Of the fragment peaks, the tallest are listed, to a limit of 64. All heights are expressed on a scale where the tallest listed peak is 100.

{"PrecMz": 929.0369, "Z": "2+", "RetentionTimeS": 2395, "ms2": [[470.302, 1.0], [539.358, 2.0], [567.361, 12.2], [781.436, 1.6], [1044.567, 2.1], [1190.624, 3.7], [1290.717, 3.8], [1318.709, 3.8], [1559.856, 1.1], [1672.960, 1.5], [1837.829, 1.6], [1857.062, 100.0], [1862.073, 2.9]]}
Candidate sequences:
1) ALLQLKDFDFVPPVVR [highly likely]
Modifications: none; Molecular formula: C89H141N21O22; Monoisotopic mass: 1856.0560 Da; Precursor error: +1.7 ppm; Share of listed intensity explained: 96%; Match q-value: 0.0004; Protein's organism: Homo sapiens; Precursor neutral mass: 1856.059 Da; Order taken from the database: A1-L2, Q4-L5, D7-D9, F10-V11, P13-R16
What each peak is: 470.30 y4; 567.36 y5 +P; 1190.62 y10; 1318.71 y11 +K; 1559.86 y13 +QL; 1672.96 y14 +L; 539.36 b5; 1044.57 b9; 1290.72 b11 +FV; 1857.06 precursor

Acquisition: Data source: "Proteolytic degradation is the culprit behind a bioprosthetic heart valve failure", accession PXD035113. The sample was sourced from Homo sapiens. Protein digestion was performed with trypsin. Measurements were performed with maXis as the instrument.